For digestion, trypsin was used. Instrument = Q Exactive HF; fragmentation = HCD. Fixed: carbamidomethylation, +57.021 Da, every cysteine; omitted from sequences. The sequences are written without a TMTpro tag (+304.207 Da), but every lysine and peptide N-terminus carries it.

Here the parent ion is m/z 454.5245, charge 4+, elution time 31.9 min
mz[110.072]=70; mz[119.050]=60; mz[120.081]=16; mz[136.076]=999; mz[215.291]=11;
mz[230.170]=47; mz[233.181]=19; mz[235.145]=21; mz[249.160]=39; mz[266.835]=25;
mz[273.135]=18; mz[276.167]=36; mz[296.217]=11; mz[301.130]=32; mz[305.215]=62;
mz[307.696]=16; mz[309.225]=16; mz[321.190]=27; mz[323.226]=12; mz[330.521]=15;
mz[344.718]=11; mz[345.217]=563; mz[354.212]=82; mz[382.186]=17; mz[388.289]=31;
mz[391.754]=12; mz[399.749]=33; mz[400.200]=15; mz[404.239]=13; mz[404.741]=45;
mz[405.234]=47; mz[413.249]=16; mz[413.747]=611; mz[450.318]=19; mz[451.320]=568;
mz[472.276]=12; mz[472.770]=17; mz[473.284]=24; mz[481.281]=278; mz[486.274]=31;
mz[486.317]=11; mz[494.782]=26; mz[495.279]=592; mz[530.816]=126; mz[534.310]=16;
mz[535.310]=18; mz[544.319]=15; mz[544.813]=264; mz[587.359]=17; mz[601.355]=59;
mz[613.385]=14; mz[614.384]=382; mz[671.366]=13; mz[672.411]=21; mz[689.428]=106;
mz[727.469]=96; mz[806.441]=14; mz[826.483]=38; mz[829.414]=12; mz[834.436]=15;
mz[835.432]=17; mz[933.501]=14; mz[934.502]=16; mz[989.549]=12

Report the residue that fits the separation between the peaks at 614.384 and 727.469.
Taking the difference yields 113.085, in agreement with leucine or isoleucine (L/I), residue mass 113.084.

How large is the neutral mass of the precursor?
The calculation (m/z − 1.00728) × 4 returns 1814.069 Da.

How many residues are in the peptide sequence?
It contains 9 residues.

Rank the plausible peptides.
1) RLN(deam)HYVLYK (95%)

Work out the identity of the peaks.
imm(H) at 110.072, imm(Y) at 136.076, HY-CO internal at 273.135, b4^3 at 276.167, HY internal at 301.130, cleaved tag at 305.215, y2^2 at 307.696, b5^3 at 330.521, b3^2 at 345.217, HYV internal at 400.200, b4-H2O^2 at 404.741, b4-NH3^2 at 405.234, b4^2 at 413.747, y1 at 451.320, b5-H2O^2 at 486.274, b5^2 at 495.279, b6^2 at 544.813, b7^2 at 601.355, y2 at 614.384, b3 at 689.428, y3 at 727.469, b4 at 826.483, b5 at 989.549

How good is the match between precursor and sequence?
m/z calculated: 454.5248. Resulting error: -0.6 ppm.

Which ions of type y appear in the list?
y1, y2 and y3.

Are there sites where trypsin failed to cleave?
It contains 1, located after R1.

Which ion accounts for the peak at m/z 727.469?
m/z 727.469 represents y3, namely the last 3 residues (LYK), charge 1+.